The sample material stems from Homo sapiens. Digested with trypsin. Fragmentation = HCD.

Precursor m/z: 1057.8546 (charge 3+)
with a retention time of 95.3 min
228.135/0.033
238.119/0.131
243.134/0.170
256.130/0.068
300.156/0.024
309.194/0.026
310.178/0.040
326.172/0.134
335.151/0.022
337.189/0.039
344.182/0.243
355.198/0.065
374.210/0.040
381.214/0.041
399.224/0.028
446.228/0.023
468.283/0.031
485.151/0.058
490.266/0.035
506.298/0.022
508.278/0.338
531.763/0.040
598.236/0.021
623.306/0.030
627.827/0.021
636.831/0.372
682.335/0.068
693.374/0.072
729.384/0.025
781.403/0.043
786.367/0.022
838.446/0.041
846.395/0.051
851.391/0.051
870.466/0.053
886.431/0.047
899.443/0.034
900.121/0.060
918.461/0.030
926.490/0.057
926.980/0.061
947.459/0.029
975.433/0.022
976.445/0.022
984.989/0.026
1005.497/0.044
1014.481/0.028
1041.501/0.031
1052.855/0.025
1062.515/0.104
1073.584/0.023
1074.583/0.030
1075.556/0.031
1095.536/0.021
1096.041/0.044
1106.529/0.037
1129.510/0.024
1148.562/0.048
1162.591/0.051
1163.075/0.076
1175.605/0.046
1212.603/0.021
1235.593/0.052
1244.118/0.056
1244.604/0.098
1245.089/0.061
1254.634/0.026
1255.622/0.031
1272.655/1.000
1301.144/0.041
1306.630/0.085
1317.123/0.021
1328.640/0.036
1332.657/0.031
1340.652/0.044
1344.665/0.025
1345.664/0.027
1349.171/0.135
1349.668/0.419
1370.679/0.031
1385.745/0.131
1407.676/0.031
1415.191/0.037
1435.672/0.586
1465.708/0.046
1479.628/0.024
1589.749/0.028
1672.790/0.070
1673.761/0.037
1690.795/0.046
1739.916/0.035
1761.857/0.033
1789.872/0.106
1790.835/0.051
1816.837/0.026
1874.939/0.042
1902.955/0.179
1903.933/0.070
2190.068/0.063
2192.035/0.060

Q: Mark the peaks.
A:
* 243.134 = b2
* 310.178 = y2
* 326.172 = b3-H2O
* 344.182 = b3
* 374.210 = internal PLY
* 490.266 = y4-H2O
* 508.278 = y4
* 623.306 = y5
* 786.367 = y6
* 899.443 = y7
* 926.490 = y15++
* 1014.481 = y8
* 1041.501 = y17++
* 1129.510 = y9
* 1235.593 = y20-NH3++
* 1244.118 = y20++
* 1332.657 = b22++
* 1340.652 = y22-NH3++
* 1349.171 = y22++
* 1349.668 = y22++ isotope
* 1370.679 = y11

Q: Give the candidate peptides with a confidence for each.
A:
* LETMPLYLEDDIRPDIKDDIYDPTYK - 99%

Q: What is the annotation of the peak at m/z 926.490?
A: m/z 926.490 is identified as y15++, representing the last 15 residues (IRPDIKDDIYDPTYK), charge 2+.

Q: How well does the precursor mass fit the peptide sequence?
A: Since the calculated m/z is 1057.8529, the error works out to +1.6 ppm.